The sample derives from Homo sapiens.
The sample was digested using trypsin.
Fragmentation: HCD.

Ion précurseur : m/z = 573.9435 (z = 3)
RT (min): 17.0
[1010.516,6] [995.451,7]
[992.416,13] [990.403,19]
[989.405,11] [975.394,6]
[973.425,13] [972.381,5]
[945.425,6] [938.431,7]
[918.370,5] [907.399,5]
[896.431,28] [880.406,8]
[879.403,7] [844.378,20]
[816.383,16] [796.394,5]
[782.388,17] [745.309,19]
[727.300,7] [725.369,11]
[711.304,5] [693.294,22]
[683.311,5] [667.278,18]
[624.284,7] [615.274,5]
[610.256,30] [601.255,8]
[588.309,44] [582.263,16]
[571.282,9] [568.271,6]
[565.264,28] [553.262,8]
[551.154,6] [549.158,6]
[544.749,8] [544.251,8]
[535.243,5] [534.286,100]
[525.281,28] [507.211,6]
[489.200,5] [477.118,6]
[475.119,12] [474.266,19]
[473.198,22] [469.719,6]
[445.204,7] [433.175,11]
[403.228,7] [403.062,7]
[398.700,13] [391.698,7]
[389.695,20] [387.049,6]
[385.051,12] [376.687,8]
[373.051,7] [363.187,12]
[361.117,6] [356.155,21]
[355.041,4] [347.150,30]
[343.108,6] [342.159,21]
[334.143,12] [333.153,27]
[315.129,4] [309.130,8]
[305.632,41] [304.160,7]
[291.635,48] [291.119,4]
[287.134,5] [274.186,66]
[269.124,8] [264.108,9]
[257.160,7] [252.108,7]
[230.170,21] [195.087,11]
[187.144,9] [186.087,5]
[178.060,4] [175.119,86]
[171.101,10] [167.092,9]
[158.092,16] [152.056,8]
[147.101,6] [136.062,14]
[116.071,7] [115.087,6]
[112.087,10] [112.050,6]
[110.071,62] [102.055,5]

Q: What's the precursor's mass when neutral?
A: 1718.809 Da [(m/z − 1.00728) × 3].

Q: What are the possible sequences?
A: (tmt)-Y(ph)HTINGHNAEVR, 99%

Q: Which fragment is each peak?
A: 102.06 imm(E) | 110.07 imm(H) | 112.09 imm(R-NH3) | 158.09 y_1-NH3 | 167.09 internal GH-CO | 175.12 y_1 | 186.09 internal NA | 195.09 internal GH | 230.17 whole tag | 252.11 internal HN | 257.16 y_2-NH3 | 274.19 y_2 | 305.63 b_2²⁺ | 309.13 internal NGH | 315.13 internal NAE | 347.15 b_3-H2O²⁺ | 356.16 b_3²⁺ | 363.19 y_6²⁺ | 391.70 y_7²⁺ | 403.23 y_3 | 445.20 a_1 | 469.72 b_5²⁺ | 473.20 b_1 | 474.27 y_4 | 568.27 precursor-NH3³⁺ | 571.28 y_5-NH3 | 582.26 a_2 | 588.31 y_5 | 610.26 b_2 | 683.31 a_3 | 693.29 b_3-H2O | 711.30 b_3 | 725.37 y_6 | 782.39 y_7 | 879.40 y_8-NH3 | 896.43 y_8 | 938.43 b_5 | 995.45 b_6

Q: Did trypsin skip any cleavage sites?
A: No missed sites.

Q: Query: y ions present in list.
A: y1, y2, y3, y4, y5, y6, y7 and y8.

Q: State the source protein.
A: Heterogeneous nuclear ribonucleoproteins A2/B1 (HNRNPA2B1, P22626), residues 174 to 185.

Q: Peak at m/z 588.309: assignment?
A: The ion y_5 gives the peak at m/z 588.309; it corresponds to the last 5 residues (NAEVR), charge 1+.